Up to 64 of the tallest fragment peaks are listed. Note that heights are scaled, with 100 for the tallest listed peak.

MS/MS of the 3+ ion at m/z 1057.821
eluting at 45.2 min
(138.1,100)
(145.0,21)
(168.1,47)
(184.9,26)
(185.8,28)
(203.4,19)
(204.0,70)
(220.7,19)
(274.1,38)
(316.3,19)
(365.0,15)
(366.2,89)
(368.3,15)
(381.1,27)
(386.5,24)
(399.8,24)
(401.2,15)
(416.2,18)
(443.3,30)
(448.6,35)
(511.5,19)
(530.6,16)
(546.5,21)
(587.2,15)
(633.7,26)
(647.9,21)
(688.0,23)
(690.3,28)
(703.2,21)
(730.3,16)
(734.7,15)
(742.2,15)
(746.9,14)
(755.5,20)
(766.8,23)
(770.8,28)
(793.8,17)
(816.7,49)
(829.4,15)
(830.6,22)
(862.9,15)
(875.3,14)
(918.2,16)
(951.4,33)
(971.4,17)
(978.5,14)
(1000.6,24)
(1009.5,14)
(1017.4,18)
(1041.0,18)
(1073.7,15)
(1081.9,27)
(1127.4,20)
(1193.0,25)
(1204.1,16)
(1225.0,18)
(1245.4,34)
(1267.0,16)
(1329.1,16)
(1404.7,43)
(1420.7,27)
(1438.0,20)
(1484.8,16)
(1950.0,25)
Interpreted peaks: {"443.3": "y7(2+)", "1404.7": "y12", "1081.9": "y20(2+)", "274.1": "b4(2+)", "448.6": "b7(2+) +PHD", "1009.5": "b8 +I", "633.7": "b11(2+) +VAS", "730.3": "y6-H2O"}
Candidate: HFDM[Oxidation]PHDIVASEDGTVYIGDAHTNTVWK
Certainty: highly likely, 90%
Modified residues: oxidation on M4; Chemical formula: C140H203N37O46S; Calculated mass: 3170.4404 Da; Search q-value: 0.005; Source protein: Peptidyl-glycine alpha-amidating monooxygenase (PAM, P19021); Organism: Homo sapiens; Neutral mass: 3170.441 Da; Stretches of unproven order: H1-M4, P5-D7, V9-S11, E12-V16, Y17-A21, H22-K28

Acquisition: Sample source (organism): Homo sapiens. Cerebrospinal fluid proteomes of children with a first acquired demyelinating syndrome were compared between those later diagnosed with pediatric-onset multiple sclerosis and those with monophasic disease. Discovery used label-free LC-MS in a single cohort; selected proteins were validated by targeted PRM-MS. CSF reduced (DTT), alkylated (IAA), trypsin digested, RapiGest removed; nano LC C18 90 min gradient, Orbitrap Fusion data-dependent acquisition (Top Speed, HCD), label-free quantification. Conditions of this sample: material: cerebrospinal fluid; time: first demyelinating attack. Digestion of the proteins employed trypsin. Instrument | Orbitrap Fusion. Fragments were measured at unit resolution, so match them within 0.5 m/z.